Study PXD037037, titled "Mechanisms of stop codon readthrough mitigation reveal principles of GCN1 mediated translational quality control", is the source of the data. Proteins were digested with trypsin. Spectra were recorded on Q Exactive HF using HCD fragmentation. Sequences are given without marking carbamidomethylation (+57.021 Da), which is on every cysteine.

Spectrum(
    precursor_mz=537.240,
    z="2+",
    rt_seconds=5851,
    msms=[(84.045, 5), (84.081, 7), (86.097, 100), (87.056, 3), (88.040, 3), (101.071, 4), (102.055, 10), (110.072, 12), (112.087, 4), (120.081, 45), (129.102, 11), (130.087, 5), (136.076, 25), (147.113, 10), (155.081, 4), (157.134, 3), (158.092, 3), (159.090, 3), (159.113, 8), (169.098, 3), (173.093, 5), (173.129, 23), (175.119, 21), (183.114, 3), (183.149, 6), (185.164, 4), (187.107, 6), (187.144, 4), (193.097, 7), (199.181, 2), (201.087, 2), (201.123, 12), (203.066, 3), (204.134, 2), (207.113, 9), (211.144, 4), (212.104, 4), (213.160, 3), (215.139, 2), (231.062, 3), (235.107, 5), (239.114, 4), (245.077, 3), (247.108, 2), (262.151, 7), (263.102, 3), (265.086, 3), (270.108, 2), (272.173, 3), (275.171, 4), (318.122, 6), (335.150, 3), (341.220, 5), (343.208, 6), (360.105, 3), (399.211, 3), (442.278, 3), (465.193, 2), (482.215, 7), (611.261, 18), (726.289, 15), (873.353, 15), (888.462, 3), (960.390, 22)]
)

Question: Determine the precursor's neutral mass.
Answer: 1072.465 Da, obtained as 2 × (m/z − 1.00728).

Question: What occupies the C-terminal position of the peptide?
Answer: It is arginine (R).

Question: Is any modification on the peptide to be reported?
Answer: No, none to report.

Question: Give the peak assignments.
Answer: 175.119 is y1 | 335.150 is y2 | 482.215 is y3 | 611.261 is y4 | 726.289 is y5 | 873.353 is y6 | 960.390 is y7 | 201.123 is b2 | 158.092 is y1-NH3 | 318.122 is y2-NH3 | 465.193 is y3-NH3 | 183.114 is b2-H2O | 173.129 is a2 | 207.113 is internal SF-CO | 235.107 is internal SF | 245.077 is internal DE | 263.102 is internal FD | 84.045 is Imm-E-H2O | 86.097 is Imm-L/I | 88.040 is Imm-D | 102.055 is Imm-E | 112.087 is Imm-R-NH3 | 120.081 is Imm-F

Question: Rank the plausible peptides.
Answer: ISFDEFCR
Match probability: 85%
Other contenders: ISFEDFCR (prob. 10%)

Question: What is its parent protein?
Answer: EF-hand domain-containing protein (chpf-1, Q23643, Caenorhabditis elegans), residues 171 to 178.

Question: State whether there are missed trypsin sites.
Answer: Count: 0.

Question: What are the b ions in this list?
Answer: b2.